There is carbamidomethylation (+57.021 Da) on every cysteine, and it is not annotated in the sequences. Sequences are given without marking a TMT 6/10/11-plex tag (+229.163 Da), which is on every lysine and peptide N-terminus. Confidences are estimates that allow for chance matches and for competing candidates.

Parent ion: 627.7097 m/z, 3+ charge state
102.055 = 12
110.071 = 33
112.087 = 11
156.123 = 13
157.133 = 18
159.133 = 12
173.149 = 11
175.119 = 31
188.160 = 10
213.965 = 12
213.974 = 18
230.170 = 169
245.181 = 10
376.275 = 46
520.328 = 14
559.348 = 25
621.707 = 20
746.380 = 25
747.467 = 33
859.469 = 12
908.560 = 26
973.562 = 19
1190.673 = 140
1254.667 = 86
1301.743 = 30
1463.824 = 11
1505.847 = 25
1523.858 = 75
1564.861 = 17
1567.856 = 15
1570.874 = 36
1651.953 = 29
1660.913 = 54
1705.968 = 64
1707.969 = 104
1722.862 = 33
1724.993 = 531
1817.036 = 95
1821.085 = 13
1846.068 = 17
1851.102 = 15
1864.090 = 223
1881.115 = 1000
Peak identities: y1 +K = 376.275, y4 +NTR = 747.467, y6 +PE = 973.562, b4 = 908.560, b9 = 1505.847, p-H2O+++ = 621.707, p = 1881.115, imm E = 102.055, imm R-NH3 = 112.087, cleaved tag = 230.170
Candidate: SKFSPENTRK - probable, 90%
Chemical formula: C75[13C]12H144N19[15N]3O23
Precursor error: -0.8 ppm
Matched intensity: 43%
Residues whose order the peaks leave open: S1-S4, P5-E6, N7-R9

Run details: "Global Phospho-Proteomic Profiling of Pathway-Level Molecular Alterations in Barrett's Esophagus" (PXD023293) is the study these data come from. Sample from Homo sapiens. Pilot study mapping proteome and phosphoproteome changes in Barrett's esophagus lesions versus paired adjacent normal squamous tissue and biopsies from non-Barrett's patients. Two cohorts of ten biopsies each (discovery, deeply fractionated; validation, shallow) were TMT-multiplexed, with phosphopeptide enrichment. Sample details: material: esophageal biopsy; multiplexed: Barrett's esophagus, paired adjacent normal and non-Barrett's control biopsies. The peptides result from digestion with trypsin. Acquisition was done on Q Exactive HF-X. Where isotope peaks gave a fragment's charge, it was converted to its singly charged m/z.